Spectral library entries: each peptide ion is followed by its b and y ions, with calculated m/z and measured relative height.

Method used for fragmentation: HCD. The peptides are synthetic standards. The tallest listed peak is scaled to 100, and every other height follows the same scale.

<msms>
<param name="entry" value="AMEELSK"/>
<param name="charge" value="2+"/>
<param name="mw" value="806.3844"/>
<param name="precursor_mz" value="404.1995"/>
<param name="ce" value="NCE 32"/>
<mz>147.113 203.085 234.145 332.127 347.229 368.681 476.271 605.314 736.355</mz>
<ab>28 20 78 3 41 3 26 100 34</ab>
<ion>"y1" "b2" "y2" "b3" "y3" "y6^2" "y4" "y5" "y6"</ion>
</msms>

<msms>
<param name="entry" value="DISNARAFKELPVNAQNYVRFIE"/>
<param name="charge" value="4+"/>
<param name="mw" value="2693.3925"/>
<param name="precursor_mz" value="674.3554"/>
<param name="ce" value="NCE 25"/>
<mz>148.060 229.118 261.145 413.727 430.193 448.242 470.748 481.265 502.270 519.279 534.777 542.958 564.314 566.791 570.296 585.644 607.328 623.333 623.659 657.331 663.382 671.859 678.013 721.394 725.378 763.070 778.415 812.092 813.934 822.768 826.446 849.787 875.437 877.963 934.984 940.489 1016.516 1068.547 1139.584 1217.635</mz>
<ab>98 30 22 7 8 7 6 3 3 26 9 34 27 3 7 7 6 23 24 4 71 4 18 44 3 44 88 100 43 12 44 50 8 32 37 64 5 9 4 4</ab>
<ion>"y1" "b2" "y2" "y6^2" "b4" "b12^3" "y7^2" "b13^3" "b9^2" "b14^3" "y8^2" "b15^3" "y4" "b10^2" "y9^2" "b16^3" "y15^3" "b11^2" "b17^3" "b6" "y5" "b12^2" "b18^3" "b13^2" "y12^2" "b20^3" "b14^2" "b21^3" "b15^2" "y21^3" "y6" "b22^3" "b8" "b16^2" "b17^2" "y7" "b18^2" "y8" "y9" "b21^2"</ion>
</msms>

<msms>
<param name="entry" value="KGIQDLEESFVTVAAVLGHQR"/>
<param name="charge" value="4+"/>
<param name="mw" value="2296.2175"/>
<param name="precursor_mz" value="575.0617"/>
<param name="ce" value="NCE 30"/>
<mz>175.119 186.124 351.205 390.727 426.246 440.236 457.235 475.780 497.258 526.304 542.293 575.838 610.342 649.372 655.377 692.888 709.410 757.410 780.448 784.420 851.485 913.463 950.553 1000.495 1051.601 1147.563</mz>
<ab>5 5 16 8 32 8 9 32 50 82 35 100 37 17 27 23 26 17 23 34 44 24 7 22 14 17</ab>
<ion>"y1" "b2" "y10^3" "y7^2" "y8^2" "y3" "b8^2" "y9^2" "y4" "y10^2" "b5" "y11^2" "y5" "y12^2" "b6" "y13^2" "y6" "y14^2" "y7" "b7" "y8" "b8" "y9" "b9" "y10" "b10"</ion>
</msms>

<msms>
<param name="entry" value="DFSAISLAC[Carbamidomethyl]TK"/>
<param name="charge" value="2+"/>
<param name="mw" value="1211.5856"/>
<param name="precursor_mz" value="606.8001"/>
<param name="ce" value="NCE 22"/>
<mz>147.113 248.160 263.103 350.135 396.718 408.191 421.172 475.752 479.228 534.256 549.287 592.312 621.288 679.344 792.428 805.409 863.466 950.498</mz>
<ab>2 4 33 17 4 14 27 6 20 19 2 19 5 100 54 4 27 66</ab>
<ion>"y1" "y2" "b2" "b3" "y7^2" "y3" "b4" "y9^2" "y4" "b5" "y10^2" "y5" "b6" "y6" "y7" "b8" "y8" "y9"</ion>
</msms>

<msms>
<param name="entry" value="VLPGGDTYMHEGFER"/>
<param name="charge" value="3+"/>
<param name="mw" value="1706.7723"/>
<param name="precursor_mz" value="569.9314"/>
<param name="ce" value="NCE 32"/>
<mz>175.119 213.160 226.119 304.162 310.213 387.680 451.230 453.200 508.251 534.732 539.282 585.256 637.294 642.769 671.280 699.791 748.317 774.353 905.393 1068.457 1169.504</mz>
<ab>24 23 4 3 2 20 2 7 37 3 2 20 36 6 25 99 100 41 23 10 7</ab>
<ion>"y1" "b2" "y3^2" "y2" "b3" "y6^2" "y3" "y7^2" "y4" "y8^2" "b6" "y9^2" "y5" "y10^2" "y11^2" "y12^2" "y13^2" "y6" "y7" "y8" "y9"</ion>
</msms>

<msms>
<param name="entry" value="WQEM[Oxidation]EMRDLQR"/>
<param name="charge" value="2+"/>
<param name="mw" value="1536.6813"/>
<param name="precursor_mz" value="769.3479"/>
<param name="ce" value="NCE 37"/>
<mz>175.119 303.178 315.145 344.198 416.262 444.188 531.289</mz>
<ab>83 10 31 7 100 18 19</ab>
<ion>"y1" "y2" "b2" "y5^2" "y3" "b3" "y4"</ion>
</msms>

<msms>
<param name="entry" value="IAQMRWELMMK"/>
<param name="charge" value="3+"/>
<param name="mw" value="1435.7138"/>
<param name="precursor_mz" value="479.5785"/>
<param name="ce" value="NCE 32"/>
<mz>147.113 185.128 278.153 300.668 313.187 409.194 444.228 458.229 497.254 522.278 562.774 600.329 626.804 645.811 651.320 662.322 837.400 915.451 993.501 1028.535 1124.541</mz>
<ab>33 13 32 1 1 11 4 5 3 7 12 1 40 1 2 100 2 20 2 2 3</ab>
<ion>"y1" "b2" "y2" "b5^2" "b3" "y3" "b4" "b7^2" "y7^2" "y4" "y8^2" "b5" "y9^2" "b10^2" "y5" "y10^2" "y6" "b7" "y7" "b8" "y8"</ion>
</msms>

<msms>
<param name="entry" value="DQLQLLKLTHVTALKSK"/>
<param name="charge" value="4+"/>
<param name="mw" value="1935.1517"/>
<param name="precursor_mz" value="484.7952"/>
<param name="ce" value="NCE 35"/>
<mz>147.113 234.145 244.093 295.184 324.208 328.866 357.177 362.240 366.561 373.742 397.568 409.259 442.272 446.954 475.324 476.795 484.648 492.795 527.335 546.361 549.338 565.029 597.356 613.385 647.409 669.927 726.469 746.477 790.498 883.536 984.584 1097.668</mz>
<ab>75 52 99 3 9 2 12 21 7 18 6 20 28 16 17 3 44 25 33 35 37 94 7 54 100 32 55 25 10 6 7 6</ab>
<ion>"y1" "y2" "b2" "y8^3" "y6^2" "y9^3" "b3" "y3" "y10^3" "y7^2" "b10^3" "y11^3" "y8^2" "y12^3" "y4" "b8^2" "y13^3" "y9^2" "y14^3" "y5" "y10^2" "y15^3" "b16^3" "y11^2" "y6" "y12^2" "y13^2" "y7" "y14^2" "y8" "y9" "y10"</ion>
</msms>

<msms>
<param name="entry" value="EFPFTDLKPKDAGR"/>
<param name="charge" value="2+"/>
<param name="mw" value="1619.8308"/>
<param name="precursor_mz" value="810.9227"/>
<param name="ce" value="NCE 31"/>
<mz>175.119 232.140 277.118 303.178 374.171 386.227 418.204 442.769 500.283 521.239 546.299 550.807 624.341 643.352 672.867 746.401 771.447 850.398 884.531 999.558 1100.606 1247.674 1318.668 1344.727 1446.726</mz>
<ab>6 1 8 28 2 1 4 4 1 1 6 9 3 56 100 9 16 2 16 12 13 6 2 11 1</ab>
<ion>"y1" "y2" "b2" "y3" "b3" "y7^2" "y4" "y8^2" "y9^2" "b4" "y5" "y10^2" "y11^2" "y6" "y12^2" "y13^2" "y7" "b7" "y8" "y9" "y10" "y11" "b11" "y12" "b13"</ion>
</msms>

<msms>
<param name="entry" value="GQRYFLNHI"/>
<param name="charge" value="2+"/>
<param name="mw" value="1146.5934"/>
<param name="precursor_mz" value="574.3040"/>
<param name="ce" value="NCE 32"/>
<mz>132.102 269.161 342.188 383.204 383.206 508.757 652.320 765.404 879.447 1016.506</mz>
<ab>10 24 7 8 8 17 9 20 100 6</ab>
<ion>"y1" "y2" "b3" "y3" "b6^2" "b8^2" "b5" "b6" "b7" "b8"</ion>
</msms>